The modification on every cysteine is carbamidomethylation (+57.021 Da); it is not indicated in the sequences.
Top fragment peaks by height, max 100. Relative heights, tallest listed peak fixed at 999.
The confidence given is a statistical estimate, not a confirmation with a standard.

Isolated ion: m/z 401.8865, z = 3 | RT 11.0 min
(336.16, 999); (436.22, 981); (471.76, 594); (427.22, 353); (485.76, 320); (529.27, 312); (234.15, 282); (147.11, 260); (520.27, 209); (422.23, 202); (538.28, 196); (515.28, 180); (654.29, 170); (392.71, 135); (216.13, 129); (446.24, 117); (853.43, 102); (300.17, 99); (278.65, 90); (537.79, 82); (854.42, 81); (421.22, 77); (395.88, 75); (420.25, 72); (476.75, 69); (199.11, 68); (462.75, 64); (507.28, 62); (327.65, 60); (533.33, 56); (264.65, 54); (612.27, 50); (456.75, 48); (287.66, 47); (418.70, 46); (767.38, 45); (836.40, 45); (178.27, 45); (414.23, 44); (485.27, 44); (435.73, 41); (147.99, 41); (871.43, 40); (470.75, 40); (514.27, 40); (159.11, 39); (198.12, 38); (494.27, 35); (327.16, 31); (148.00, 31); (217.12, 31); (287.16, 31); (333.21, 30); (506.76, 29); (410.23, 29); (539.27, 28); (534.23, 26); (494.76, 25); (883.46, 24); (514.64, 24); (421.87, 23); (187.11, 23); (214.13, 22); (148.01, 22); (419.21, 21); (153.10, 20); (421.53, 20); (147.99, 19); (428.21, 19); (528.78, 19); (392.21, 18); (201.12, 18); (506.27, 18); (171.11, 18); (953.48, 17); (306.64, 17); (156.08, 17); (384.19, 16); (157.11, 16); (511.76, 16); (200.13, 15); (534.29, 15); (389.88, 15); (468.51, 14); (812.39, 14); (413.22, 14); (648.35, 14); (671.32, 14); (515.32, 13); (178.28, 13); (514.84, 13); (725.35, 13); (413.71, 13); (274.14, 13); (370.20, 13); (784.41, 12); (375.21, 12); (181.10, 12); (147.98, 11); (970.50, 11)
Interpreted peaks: [(147.11, "y1 +K"), (234.15, "y2 +S"), (333.21, "y3 +V"), (420.25, "y4 +S"), (533.33, "y5 +I"), (648.35, "y6 +D"), (157.11, "b2²⁺ +RR"), (214.13, "b3²⁺ +N"), (278.65, "b4²⁺ +E"), (671.32, "b5 +D"), (336.16, "b5²⁺"), (784.41, "b6 +I"), (392.71, "b6²⁺"), (871.43, "b7 +S"), (436.22, "b7²⁺"), (970.50, "b8 +V"), (485.76, "b8²⁺"), (529.27, "b9²⁺ +S"), (216.13, "y2-H2O"), (217.12, "y2-NH3"), (515.32, "y5-H2O"), (515.28, "y9-H2O²⁺"), (410.23, "b3-NH3"), (538.28, "b4-H2O"), (539.27, "b4-NH3"), (654.29, "b5-NH3"), (327.16, "b5-H2O²⁺"), (327.65, "b5-NH3²⁺"), (767.38, "b6-NH3"), (384.19, "b6-NH3²⁺"), (853.43, "b7-H2O"), (854.42, "b7-NH3"), (427.22, "b7-H2O²⁺"), (953.48, "b8-NH3"), (476.75, "b8-H2O²⁺"), (520.27, "b9-H2O²⁺"), (395.88, "prec-H2O³⁺"), (159.11, "int. SV-CO"), (187.11, "int. SV"), (201.12, "int. IS"), (274.14, "int. SVS")]
Suggested sequence: RRNEDISVSK
Conf.: 99%
Molecular formula: C48H86N18O18
Monoisotopic mass: 1202.6367 Da
Error: +0.8 ppm
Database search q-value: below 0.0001
Source protein: Folliculin-interacting protein 1 (FNIP1, Q8TF40)
Protein positions: 65-74
Species: Homo sapiens

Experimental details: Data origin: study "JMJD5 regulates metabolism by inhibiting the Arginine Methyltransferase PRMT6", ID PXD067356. Organisms in this study: Homo sapiens and Mus musculus. Conditions of this sample: genotype: JMJD5 catalytically dead mutant. Enzymatic digestion was performed using trypsin. The instrument in this experiment was Orbitrap Fusion Lumos; ions were fragmented by HCD.